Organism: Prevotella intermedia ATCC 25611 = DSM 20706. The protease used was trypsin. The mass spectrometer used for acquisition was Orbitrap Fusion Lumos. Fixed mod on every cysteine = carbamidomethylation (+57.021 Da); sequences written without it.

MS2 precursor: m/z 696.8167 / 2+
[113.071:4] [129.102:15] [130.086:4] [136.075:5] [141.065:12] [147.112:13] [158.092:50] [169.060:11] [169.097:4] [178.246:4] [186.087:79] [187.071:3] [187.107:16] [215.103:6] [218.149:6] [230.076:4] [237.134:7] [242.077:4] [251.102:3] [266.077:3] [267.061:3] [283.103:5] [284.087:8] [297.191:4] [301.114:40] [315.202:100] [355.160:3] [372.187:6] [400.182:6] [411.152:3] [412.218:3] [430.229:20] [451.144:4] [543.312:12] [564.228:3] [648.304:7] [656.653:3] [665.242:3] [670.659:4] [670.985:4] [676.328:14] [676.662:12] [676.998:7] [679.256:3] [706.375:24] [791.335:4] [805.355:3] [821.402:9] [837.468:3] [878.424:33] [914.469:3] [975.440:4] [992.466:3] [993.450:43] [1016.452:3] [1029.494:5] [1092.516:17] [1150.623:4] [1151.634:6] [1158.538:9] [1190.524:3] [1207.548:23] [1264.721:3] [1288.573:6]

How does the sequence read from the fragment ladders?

With a charge of 2+, the precursor at m/z 696.8167 amounts to 1391.619 Da as a neutral molecule.

y ladder (C-terminus first), start = water + proton (19.018):
y1 147.112: +128.094 = K
y2 218.149: +71.037 = A
y3 315.202: +97.053 = P
y4 430.229: +115.027 = D
y5 543.312: +113.083 = L/I
y6 706.375: +163.063 = Y
y7 821.402: +115.027 = maybe D
y8 878.424: +57.022 = G
y9 993.450: +115.026 = D
y10 1092.516: +99.066 = V
y11 1207.548: +115.032 = D
Subtracting the last y ion from MH+: 185.08 = a gap that fits A + N, or G + Q (order open)

Take a proton (1.007) as the start and read the b series from the N-terminus:
b2 186.087: +185.080 = a gap that fits A + N, or G + Q (order open)
b3 301.114: +115.027 = D
b4 400.182: +99.068 = V

What the steps support is <gap 185.080>DVDG<gap 115.027>YLDPAK; they leave the rest open. Any L could be I.

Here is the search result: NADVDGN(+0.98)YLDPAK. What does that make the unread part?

The gap of 185.080 is NA, calculated 185.080.
The gap of 115.027 is N(+0.98), calculated 115.027.
Peptide mass: 1391.620 Da (calculated).

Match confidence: 0.99
Peak identities: {"y1": 147.112, "y2": 218.149, "y3": 315.202, "y4": 430.229, "y5": 543.312, "y6": 706.375, "y7": 821.402, "y8": 878.424, "y9": 993.450, "y10": 1092.516, "y11": 1207.548, "b2": 186.087, "b3": 301.114, "b4": 400.182, "y1-H2O": 129.102, "y1-NH3": 130.086, "y3-H2O": 297.191, "y4-H2O": 412.218, "y9-H2O": 975.440, "y11-NH3": 1190.524, "b2-NH3": 169.060, "b3-H2O": 283.103, "b3-NH3": 284.087, "a2": 158.092, "a4": 372.187, "int PA": 169.097, "int AD": 187.071, "int DV-CO": 187.107, "int DV": 215.103, "int DGN(+0.98)Y": 451.144, "immonium Y": 136.075}